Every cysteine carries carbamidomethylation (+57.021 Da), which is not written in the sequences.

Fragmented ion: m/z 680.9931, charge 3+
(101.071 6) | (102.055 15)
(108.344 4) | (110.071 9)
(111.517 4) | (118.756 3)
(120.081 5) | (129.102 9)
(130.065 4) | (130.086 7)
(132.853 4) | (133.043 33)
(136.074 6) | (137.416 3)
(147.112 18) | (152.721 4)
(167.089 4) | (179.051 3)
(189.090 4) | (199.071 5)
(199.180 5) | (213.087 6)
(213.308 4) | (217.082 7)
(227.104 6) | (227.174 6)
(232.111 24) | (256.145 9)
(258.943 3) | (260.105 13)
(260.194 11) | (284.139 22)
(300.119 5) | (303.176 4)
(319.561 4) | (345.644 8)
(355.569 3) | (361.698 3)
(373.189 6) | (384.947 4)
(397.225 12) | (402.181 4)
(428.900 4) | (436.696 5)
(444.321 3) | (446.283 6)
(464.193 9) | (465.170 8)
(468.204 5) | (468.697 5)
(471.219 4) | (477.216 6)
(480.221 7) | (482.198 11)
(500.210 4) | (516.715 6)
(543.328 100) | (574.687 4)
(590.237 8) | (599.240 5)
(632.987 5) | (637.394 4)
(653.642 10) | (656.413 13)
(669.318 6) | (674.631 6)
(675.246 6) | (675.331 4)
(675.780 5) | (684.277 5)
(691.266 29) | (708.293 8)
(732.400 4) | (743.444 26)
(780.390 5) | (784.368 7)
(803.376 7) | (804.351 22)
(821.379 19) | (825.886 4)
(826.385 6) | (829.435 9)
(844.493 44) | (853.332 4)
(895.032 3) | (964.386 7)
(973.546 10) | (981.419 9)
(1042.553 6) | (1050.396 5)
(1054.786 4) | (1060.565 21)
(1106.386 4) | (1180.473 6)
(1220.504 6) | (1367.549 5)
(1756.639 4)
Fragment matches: 147.11 [y1], 260.19 [y2], 543.33 [y4], 656.41 [y5], 743.44 [y6], 844.49 [y7], 1060.57 [y9], 780.39 [y13²⁺], 482.20 [b4], 708.29 [b6], 821.38 [b7], 981.42 [b8], 599.24 [b10²⁺], 129.10 [y1-H2O], 130.09 [y1-NH3], 1042.55 [y9-H2O], 199.07 [b2-NH3], 464.19 [b4-H2O], 465.17 [b4-NH3], 691.27 [b6-NH3], 345.64 [b6-H2O²⁺], 803.38 [b7-H2O], 804.35 [b7-NH3], 402.18 [b7-H2O²⁺], 964.39 [b8-NH3], 590.24 [b10-H2O²⁺], 1367.55 [b12-H2O], 684.28 [b12-H2O²⁺], 101.07 [a1], 217.08 [internal-SE], 227.10 [internal-PE], 256.15 [internal-PW-CO], 284.14 [internal-PW], 397.23 [internal-IPW], 102.06 [Imm-E], 110.07 [Imm-H], 133.04 [Imm-C(cam)]
ID: QSEHPELCSETSIPWIK (99%)
PTMs: only the fixed ones | Theoretical neutral mass: 2039.9622 Da | Share of listed intensity explained: 63% | Bond coverage: 10 of 16 | Species: Homo sapiens | Observed mass: 2039.957 Da | Order not fixed by the main ion series: Q1-H4, P5-E6, S9-E10, P14-W15

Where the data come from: Species of origin: Homo sapiens. Protein digestion was performed with trypsin. Dissociation method: HCD.